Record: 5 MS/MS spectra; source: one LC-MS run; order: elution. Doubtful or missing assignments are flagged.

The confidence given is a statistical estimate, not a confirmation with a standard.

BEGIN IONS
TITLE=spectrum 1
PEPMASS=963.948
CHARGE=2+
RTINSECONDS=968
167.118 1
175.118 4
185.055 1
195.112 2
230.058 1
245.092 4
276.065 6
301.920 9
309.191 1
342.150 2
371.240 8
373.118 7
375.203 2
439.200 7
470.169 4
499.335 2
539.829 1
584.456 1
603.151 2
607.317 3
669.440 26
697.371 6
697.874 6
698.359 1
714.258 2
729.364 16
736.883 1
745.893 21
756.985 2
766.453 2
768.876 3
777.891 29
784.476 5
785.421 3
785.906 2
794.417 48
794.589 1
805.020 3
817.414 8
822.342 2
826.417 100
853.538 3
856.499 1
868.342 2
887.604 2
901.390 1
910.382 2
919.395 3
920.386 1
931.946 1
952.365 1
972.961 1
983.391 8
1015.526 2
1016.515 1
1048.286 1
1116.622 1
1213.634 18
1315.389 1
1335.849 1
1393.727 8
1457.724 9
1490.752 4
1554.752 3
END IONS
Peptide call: C[Carbamidomethyl]DPPPM[Oxidation]PTC[Carbamidomethyl]AN[Deamidated]GLKPVR
Probability: 95%
Modifications: carbamidomethylation on C1, oxidation on M6, carbamidomethylation on C9 and deamidation on N11
Share of listed intensity explained: 79%
Organism: Mus musculus
Annotation:
| m/z | ion |
|---|---|
| 167.12 | PP-CO internal |
| 175.12 | y1 |
| 195.11 | PP internal |
| 276.07 | b2 |
| 342.15 | PPM[Oxidation] internal |
| 371.24 | y3 |
| 373.12 | b3 |
| 439.20 | PPPM[Oxidation] internal |
| 470.17 | b4 |
| 499.34 | y4 |
| 607.32 | y11^2 |
| 669.44 | y6 |
| 697.37 | y13-CH4SO^2 |
| 697.87 | y13-CH4SO^2 13C |
| 714.26 | b6 |
| 729.36 | y13^2 |
| 745.89 | y14-CH4SO^2 |
| 777.89 | y14^2 |
| 794.42 | y15-CH4SO^2 |
| 817.41 | y15-H2O^2 |
| 826.42 | y15^2 |
| 931.95 | prec-CH4SO^2 |
| 1015.53 | y9 |
| 1213.63 | y11 |
| 1393.73 | y13-CH4SO |
| 1457.72 | y13 |

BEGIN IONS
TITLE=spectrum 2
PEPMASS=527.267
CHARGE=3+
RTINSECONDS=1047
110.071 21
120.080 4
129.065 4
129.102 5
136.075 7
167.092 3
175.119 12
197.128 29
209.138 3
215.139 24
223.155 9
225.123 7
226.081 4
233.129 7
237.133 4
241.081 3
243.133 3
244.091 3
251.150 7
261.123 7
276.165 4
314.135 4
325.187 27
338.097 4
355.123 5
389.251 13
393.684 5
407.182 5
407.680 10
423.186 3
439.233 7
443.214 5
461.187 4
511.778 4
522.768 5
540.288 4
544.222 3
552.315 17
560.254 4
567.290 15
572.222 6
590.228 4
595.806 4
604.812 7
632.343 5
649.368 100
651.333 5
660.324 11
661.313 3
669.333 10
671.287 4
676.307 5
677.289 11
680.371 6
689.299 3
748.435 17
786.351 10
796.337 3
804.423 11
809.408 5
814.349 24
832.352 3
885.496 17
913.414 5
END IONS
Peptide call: Q[Deamidated]LEEGHHVPYITR
Probability: 95%
Modifications: deamidation on Q1
Share of listed intensity explained: 71%
Organism: Mus musculus
Annotation:
| m/z | ion |
|---|---|
| 110.07 | imm H |
| 136.08 | imm Y |
| 175.12 | y1 |
| 197.13 | VP internal |
| 209.14 | HV-CO internal |
| 215.14 | a2 |
| 225.12 | b2-H2O |
| 233.13 | PY-CO internal |
| 237.13 | HV internal |
| 243.13 | b2 |
| 261.12 | PY internal |
| 276.17 | y2 |
| 325.19 | y5^2 |
| 389.25 | y3 |
| 407.68 | b7-H2O^2 |
| 461.19 | EGHH internal |
| 511.78 | y8^2 |
| 540.29 | y9^2 |
| 552.32 | y4 |
| 595.81 | y10-H2O^2 |
| 604.81 | y10^2 |
| 632.34 | y5-NH3 |
| 649.37 | y5 |
| 660.32 | y11-H2O^2 |
| 669.33 | y11^2 |
| 677.29 | b6-H2O |
| 748.44 | y6 |
| 814.35 | b7-H2O |
| 832.35 | b7 |
| 885.50 | y7 |
| 913.41 | b8-H2O |

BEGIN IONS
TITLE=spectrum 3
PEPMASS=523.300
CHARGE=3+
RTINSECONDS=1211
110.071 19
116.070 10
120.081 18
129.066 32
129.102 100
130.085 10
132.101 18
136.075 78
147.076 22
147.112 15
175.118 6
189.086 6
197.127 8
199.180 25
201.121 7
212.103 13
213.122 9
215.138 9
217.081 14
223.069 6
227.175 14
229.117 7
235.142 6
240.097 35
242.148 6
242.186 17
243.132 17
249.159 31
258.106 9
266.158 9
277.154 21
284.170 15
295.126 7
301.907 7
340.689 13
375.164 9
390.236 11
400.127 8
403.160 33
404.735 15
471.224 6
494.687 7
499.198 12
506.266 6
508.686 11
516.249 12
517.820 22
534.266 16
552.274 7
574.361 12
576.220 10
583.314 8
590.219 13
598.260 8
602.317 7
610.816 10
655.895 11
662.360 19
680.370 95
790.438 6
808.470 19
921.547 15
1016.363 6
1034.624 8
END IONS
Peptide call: Q[Deamidated]QYIILKPGEIHK
Probability: 85%
Other possibilities: QQ[Deamidated]YIILKPGEIHK (prob. 15%)
Modifications: deamidation on Q1
Share of listed intensity explained: 69%
Organism: Mus musculus
Annotation under the best match:
| m/z | ion |
|---|---|
| 110.07 | imm H |
| 129.10 | y1-H2O |
| 130.09 | y1-NH3 |
| 136.08 | imm Y |
| 147.11 | y1 |
| 199.18 | II-CO internal |
| 215.14 | EI-CO internal |
| 227.18 | II internal |
| 240.10 | b2-H2O |
| 242.19 | LK internal |
| 243.13 | EI internal |
| 249.16 | YI-CO internal |
| 258.11 | b2 |
| 266.16 | y2-H2O |
| 277.15 | YI internal |
| 284.17 | y2 |
| 340.69 | y6^2 |
| 390.24 | YII internal |
| 403.16 | b3-H2O |
| 404.74 | y7^2 |
| 516.25 | b4-H2O |
| 517.82 | y9^2 |
| 534.27 | PGEIH internal |
| 574.36 | y10^2 |
| 583.31 | y5 |
| 655.90 | y11^2 |
| 662.36 | y6-H2O |
| 680.37 | y6 |
| 808.47 | y7 |
| 921.55 | y8 |
| 1034.62 | y9 |

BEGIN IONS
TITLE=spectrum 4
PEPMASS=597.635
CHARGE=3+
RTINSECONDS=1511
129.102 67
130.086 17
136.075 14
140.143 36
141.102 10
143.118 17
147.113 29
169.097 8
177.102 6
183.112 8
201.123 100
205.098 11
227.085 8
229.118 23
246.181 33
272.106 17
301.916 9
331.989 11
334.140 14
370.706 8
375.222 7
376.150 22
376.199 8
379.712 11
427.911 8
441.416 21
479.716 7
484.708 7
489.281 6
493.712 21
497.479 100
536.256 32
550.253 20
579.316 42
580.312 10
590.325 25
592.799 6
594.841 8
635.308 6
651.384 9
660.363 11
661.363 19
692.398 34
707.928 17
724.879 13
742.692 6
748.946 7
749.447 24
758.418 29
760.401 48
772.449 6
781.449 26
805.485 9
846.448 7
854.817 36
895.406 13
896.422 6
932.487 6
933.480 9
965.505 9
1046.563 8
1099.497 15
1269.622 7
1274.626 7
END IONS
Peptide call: C[Pyro-carbamidomethyl]KAERPTC[Carbamidomethyl]LLGFEVK
Probability: 75%
Annotation:
| m/z | ion |
|---|---|
| 129.10 | y1-H2O |
| 130.09 | y1-NH3 |
| 147.11 | y1 |
| 246.18 | y2 |
| 272.11 | b2 |
| 334.14 | GFE internal |
| 375.22 | y3 |
| 484.71 | b8-H2O^2 |
| 493.71 | b8^2 |
| 550.25 | b9^2 |
| 579.32 | y5 |
| 635.31 | b11^2 |
| 660.36 | y11^2 |
| 692.40 | y6 |
| 724.88 | y12^2 |
| 760.40 | y13^2 |
| 805.49 | y7 |
| 965.51 | y8 |
| 1099.50 | b9 |
| 1269.62 | b11 |

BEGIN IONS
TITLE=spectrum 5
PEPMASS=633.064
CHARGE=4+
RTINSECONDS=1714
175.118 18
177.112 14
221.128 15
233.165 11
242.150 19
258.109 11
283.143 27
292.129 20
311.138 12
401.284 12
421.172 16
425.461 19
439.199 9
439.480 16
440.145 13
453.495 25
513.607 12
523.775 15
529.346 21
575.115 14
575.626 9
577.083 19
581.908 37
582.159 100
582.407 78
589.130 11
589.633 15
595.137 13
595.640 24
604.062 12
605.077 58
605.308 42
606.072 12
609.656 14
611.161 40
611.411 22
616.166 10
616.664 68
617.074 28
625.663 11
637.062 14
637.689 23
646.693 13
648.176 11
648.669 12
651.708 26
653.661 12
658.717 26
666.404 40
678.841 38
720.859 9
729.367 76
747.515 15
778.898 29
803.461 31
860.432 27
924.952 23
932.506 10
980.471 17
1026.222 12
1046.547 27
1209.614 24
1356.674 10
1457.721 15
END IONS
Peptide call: GAIFYQEYVTFYNEHHQLIR isolated at M+1
Probability: 98%
Modifications: none
Share of listed intensity explained: 36%
Organism: Mus musculus
Annotation:
| m/z | ion |
|---|---|
| 175.12 | y1 |
| 242.15 | b3 |
| 401.28 | y3 |
| 421.17 | YQE internal |
| 439.20 | FYQ internal |
| 523.78 | y8^2 |
| 529.35 | y4 |
| 605.31 | y9^2 |
| 666.40 | y5 |
| 678.84 | y10^2 |
| 720.86 | y11-NH3^2 |
| 729.37 | y11^2 |
| 778.90 | y12^2 |
| 803.46 | y6 |
| 860.43 | y13^2 |
| 924.95 | y14^2 |
| 932.51 | y7 |
| 980.47 | y15-NH3^2 |
| 1046.55 | y8 |
| 1209.61 | y9 |
| 1356.67 | y10 |
| 1457.72 | y11 |

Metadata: Species of origin: Mus musculus. Sample details: strain: C57BL/6N; material: colonic mucus, MUC2 gel band; genotype: wild type. Proteolytic enzyme: trypsin. Acquired on Q Exactive HF with HCD.